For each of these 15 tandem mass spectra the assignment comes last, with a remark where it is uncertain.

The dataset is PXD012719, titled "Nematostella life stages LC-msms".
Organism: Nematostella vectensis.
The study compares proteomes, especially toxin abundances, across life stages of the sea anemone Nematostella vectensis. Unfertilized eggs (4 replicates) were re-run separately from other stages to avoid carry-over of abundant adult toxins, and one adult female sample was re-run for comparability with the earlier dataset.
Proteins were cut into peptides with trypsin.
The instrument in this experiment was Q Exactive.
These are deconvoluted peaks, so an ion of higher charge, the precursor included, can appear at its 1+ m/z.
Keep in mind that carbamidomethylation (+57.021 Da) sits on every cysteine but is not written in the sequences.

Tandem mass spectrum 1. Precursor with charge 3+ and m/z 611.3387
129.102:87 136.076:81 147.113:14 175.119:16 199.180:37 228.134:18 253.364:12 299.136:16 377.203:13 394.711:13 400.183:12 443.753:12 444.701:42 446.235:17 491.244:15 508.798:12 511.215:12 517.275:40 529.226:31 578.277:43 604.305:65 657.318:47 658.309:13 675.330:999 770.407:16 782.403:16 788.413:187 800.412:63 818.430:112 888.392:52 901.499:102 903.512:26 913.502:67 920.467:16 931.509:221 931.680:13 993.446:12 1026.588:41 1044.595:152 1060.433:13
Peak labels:
675.330,b5
931.509,y8
788.413,b6
1044.595,y9
901.499,b7
136.076,Imm-Y
913.502,y8-H2O
657.318,b5-H2O
1026.588,y9-H2O
770.407,b6-H2O
175.119,y1
394.711,b6^2
658.309,b5-NH3
Possible identities:
* AHFYRLLPKSVDVMR: 85%
* none of these: 15%
Mods: none
Molecular formula: C84H134N24O20S
Taxon: Nematostella vectensis
Observed mass: 1830.994 Da

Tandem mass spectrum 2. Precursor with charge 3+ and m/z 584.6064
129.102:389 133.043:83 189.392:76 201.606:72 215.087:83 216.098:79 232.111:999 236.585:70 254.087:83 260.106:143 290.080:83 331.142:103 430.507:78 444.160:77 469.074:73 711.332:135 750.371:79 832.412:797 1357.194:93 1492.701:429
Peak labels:
232.111,a2
832.412,y9
1492.701,y15
129.102,y1-H2O
260.106,b2
711.332,y14^2
331.142,b3
290.080,int CE
133.043,a1
Possible identities:
* CVACETAKPGANSTASK: 60%
* none of these: 40%
Observed mass: 1750.797 Da

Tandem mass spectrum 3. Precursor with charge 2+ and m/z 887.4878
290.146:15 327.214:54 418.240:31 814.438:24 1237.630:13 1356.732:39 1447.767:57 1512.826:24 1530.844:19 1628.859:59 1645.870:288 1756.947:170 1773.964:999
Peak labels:
1773.964,precursor
1447.767,y12
327.214,b3
1356.732,b12
418.240,y3
814.438,b14^2
1512.826,b13
1237.630,y10
Possible identities:
* VARPLPVYIMTDRDK: 90%
Mods: none
Molecular formula: C79H132N22O22S
Taxon: Nematostella vectensis
Observed mass: 1772.961 Da

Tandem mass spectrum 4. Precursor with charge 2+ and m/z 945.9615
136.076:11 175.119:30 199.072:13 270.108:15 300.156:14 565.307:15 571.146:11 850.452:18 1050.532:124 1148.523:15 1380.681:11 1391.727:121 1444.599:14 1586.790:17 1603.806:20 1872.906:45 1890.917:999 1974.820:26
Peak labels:
1890.917,precursor
1050.532,y8
1391.727,y11
175.119,y1
1603.806,y13
850.452,y6
1586.790,y13-NH3
1148.523,y9-NH3
270.108,b3-H2O
565.307,y4
300.156,int LDA
199.072,b2-H2O
136.076,Imm-Y
Possible identities:
* (+42.01)-SSAPDLLDAERENYLR: 90%
Mods: acetylation on the N-terminus
Molecular formula: C80H127N23O30
Taxon: Nematostella vectensis
Observed mass: 1889.908 Da

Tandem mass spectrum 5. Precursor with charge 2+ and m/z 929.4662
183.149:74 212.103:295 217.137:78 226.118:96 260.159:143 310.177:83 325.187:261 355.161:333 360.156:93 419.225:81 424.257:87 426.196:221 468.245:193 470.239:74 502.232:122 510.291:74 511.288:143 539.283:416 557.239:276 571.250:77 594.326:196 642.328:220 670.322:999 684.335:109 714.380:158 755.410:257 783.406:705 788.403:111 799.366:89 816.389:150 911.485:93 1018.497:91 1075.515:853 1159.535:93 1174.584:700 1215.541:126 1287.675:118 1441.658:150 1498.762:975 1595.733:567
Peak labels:
1498.762,y13
1075.515,y9
783.406,b7
1174.584,y10
1595.733,b14-NH3
212.103,int PN
325.187,int PNI
755.410,a7
1287.675,y11
788.403,y6
684.335,b6
360.156,b3
1018.497,y8
424.257,int PNIV
217.137,a2
571.250,b5
Possible identities:
* IMDPNIVGTEHYEIAR: 90%
Mods: none
Molecular formula: C81H128N22O26S
Taxon: Nematostella vectensis
Observed mass: 1856.918 Da

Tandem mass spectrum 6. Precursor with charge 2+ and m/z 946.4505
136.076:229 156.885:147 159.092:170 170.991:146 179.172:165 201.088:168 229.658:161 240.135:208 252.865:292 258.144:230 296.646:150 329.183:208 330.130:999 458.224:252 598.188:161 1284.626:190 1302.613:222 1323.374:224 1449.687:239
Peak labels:
330.130,b3
1449.687,y12
1302.613,y11
1284.626,y11-H2O
Possible identities:
* VDDIFGPMQDFFFSVK: 60%
* none of these: 40%
Observed mass: 1890.886 Da

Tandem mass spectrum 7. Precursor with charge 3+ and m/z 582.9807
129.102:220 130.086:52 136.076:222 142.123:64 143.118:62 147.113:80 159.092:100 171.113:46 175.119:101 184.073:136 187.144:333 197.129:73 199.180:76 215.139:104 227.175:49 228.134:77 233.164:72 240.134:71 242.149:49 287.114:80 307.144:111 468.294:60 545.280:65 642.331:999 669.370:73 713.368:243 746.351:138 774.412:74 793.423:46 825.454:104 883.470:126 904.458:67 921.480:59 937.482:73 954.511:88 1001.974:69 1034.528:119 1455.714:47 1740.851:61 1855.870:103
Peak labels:
642.331,y5
713.368,y6
136.076,Imm-Y
883.470,y8
175.119,y1
954.511,y9
228.134,b2
937.482,y9-NH3
904.458,b9-NH3
545.280,y4
143.118,int VA-CO
921.480,b9
242.149,int AGL
793.423,b7
171.113,int VA
Possible identities:
* INFGVYVAGLAPNQQR: 99%
Mods: none
Molecular formula: C79H123N23O22
Taxon: Nematostella vectensis
Observed mass: 1745.920 Da

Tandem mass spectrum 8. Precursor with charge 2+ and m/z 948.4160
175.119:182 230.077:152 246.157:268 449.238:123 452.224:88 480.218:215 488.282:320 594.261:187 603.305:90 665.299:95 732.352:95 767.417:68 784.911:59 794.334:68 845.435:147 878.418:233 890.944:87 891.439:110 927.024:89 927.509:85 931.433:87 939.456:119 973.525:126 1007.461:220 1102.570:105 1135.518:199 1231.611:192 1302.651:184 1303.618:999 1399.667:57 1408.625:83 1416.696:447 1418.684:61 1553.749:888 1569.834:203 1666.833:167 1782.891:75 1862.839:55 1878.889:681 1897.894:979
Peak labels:
1303.618,y11
878.418,y7
1007.461,y8
1135.518,y9
175.119,y1
Possible identities:
* EGFDGSPAQETPCTIMR: 90%
Mods: only the fixed ones
Molecular formula: C78H122N22O29S2
Taxon: Nematostella vectensis
Observed mass: 1894.817 Da

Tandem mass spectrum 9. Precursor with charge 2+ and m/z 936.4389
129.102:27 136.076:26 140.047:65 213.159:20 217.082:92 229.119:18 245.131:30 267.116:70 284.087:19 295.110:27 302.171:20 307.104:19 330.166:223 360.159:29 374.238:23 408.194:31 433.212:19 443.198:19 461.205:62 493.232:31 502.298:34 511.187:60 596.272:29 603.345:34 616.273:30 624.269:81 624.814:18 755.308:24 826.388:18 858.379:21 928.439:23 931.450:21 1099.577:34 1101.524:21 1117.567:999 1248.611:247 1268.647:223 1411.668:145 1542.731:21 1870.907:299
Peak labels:
1117.567,y11
1248.611,y12
330.166,b3
1411.668,y13
217.082,b2
624.269,b5
267.116,int MY-CO
461.205,b4
603.345,y6
502.298,y5
408.194,int IMY
616.273,int PCSGLT
245.131,int IM
596.272,a5
360.159,int DIM
295.110,int MY
129.102,y1-H2O
136.076,Imm-Y
755.308,b6
374.238,y3
302.171,a3
433.212,a4
443.198,b4-H2O
229.119,int DI
Possible identities:
* TDIMYMPCSGLTGANLK: 99%
Mods: only the fixed ones
Molecular formula: C79H130N20O26S3
Taxon: Nematostella vectensis
Observed mass: 1870.863 Da

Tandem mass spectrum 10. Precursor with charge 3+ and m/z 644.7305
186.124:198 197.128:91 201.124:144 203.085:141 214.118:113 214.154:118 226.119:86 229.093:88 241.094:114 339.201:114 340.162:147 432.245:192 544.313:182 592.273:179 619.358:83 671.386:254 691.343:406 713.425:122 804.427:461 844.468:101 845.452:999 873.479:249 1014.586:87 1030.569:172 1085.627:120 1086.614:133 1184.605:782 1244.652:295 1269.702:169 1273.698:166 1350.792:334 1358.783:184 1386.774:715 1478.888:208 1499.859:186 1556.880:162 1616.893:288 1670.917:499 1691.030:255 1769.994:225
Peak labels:
1350.792,y12
1691.030,y15
671.386,y5
1478.888,y13
214.154,a2
Possible identities:
* QLVIKPLQAAAKPIQWK: 90%
Mods: none
Molecular formula: C92H154N24O21
Taxon: Nematostella vectensis
Observed mass: 1931.170 Da

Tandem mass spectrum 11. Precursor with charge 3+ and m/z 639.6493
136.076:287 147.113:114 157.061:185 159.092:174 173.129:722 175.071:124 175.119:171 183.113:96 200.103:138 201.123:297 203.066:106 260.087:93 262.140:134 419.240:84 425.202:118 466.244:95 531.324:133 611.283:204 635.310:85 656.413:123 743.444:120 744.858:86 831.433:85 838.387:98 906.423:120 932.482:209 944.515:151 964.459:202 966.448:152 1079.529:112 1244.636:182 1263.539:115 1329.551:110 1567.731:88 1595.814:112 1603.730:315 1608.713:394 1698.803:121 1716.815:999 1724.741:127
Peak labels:
1716.815,y14
173.129,a2
1603.730,y13
201.123,b2
136.076,Imm-Y
1244.636,y10
175.119,y1
944.515,y8
531.324,y4
1698.803,y14-H2O
183.113,b2-H2O
744.858,y12^2
Possible identities:
* TVLDEDHYGLQDIKDR: 90%
Mods: none
Molecular formula: C82H129N23O30
Taxon: Nematostella vectensis
Observed mass: 1915.926 Da

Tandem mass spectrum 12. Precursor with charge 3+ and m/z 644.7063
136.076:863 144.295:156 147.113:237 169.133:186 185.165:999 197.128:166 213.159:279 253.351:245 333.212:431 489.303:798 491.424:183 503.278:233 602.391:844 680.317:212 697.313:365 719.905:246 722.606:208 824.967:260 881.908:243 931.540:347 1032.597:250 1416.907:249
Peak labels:
185.165,a2
602.391,y6
489.303,y5
333.212,y3
931.540,y9
213.159,b2
1032.597,y10
147.113,y1
Possible identities:
* VLEGLFQLTSEILGVSVK: 90%
Mods: none
Molecular formula: C89H150N20O27
Taxon: Nematostella vectensis
Observed mass: 1931.097 Da

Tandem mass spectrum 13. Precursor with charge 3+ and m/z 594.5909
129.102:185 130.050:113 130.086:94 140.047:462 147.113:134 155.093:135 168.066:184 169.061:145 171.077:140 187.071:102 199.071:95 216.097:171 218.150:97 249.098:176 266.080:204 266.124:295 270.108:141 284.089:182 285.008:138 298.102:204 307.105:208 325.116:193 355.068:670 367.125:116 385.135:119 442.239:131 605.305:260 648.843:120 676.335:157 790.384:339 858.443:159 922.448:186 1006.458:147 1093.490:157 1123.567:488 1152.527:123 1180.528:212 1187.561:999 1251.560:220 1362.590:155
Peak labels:
790.384,y7
605.305,y5
1251.560,y12
1180.528,y11
298.102,b3-H2O
129.102,y1-H2O
676.335,y6
1093.490,y10
1362.590,y13-NH3
1006.458,y9
169.061,b2-H2O
147.113,y1
442.239,y4
385.135,b4-H2O
187.071,b2
218.150,y2
130.086,y1-NH3
Possible identities:
* EGESQASSSENAYSHAK: 99%
Mods: none
Molecular formula: C71H108N22O32
Taxon: Nematostella vectensis
Observed mass: 1780.751 Da

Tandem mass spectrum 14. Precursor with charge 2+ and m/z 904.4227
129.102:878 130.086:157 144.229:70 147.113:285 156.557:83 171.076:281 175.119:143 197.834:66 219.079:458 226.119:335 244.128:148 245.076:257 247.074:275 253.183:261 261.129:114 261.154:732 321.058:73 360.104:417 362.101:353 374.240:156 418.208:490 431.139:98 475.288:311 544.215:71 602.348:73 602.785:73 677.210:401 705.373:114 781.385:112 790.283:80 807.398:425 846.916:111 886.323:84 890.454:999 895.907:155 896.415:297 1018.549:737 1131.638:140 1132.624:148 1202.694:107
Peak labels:
890.454,y8
129.102,y1-H2O
1018.549,y9
261.154,y2
219.079,a2
360.104,int DED
677.210,b6
362.101,b3
475.288,y4
896.415,precursor-NH3^2+i
147.113,y1
247.074,b2
245.076,int DE
130.086,y1-NH3
374.240,y3
895.907,precursor-NH3^2
244.128,y2-NH3
1131.638,y10
705.373,y6
781.385,y14^2
846.916,y15^2
431.139,int DEDA
790.283,b7
Possible identities:
* DMDEDALKGQTETLNK: 99%
Mods: none
Molecular formula: C73H122N20O31S
Taxon: Nematostella vectensis
Observed mass: 1806.831 Da

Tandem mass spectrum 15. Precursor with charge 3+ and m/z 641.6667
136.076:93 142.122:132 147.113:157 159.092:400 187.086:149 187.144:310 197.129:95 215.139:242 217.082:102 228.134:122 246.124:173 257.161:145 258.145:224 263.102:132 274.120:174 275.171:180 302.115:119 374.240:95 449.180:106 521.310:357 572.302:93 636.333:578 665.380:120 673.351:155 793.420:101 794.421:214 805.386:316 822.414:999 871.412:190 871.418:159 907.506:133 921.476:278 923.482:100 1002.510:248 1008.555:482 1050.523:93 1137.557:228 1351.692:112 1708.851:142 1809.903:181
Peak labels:
822.414,y6
636.333,y5
159.092,Imm-W
521.310,y4
805.386,y6-NH3
187.144,a2
921.476,y7
1002.510,b9
215.139,b2
1137.557,y9
258.145,y2-NH3
1809.903,y15
275.171,y2
274.120,int WD-CO
147.113,y1
673.351,b6
257.161,y2-H2O
1708.851,y14
263.102,int DF
228.134,int VQ
302.115,int WD
1351.692,y11
449.180,int WDF
217.082,int SE
197.129,b2-H2O
374.240,y3
1050.523,y8
572.302,b5
Possible identities:
* ITNDKTISEVWDFVQK: 99%
Mods: none
Molecular formula: C87H135N21O28
Taxon: Nematostella vectensis
Observed mass: 1921.978 Da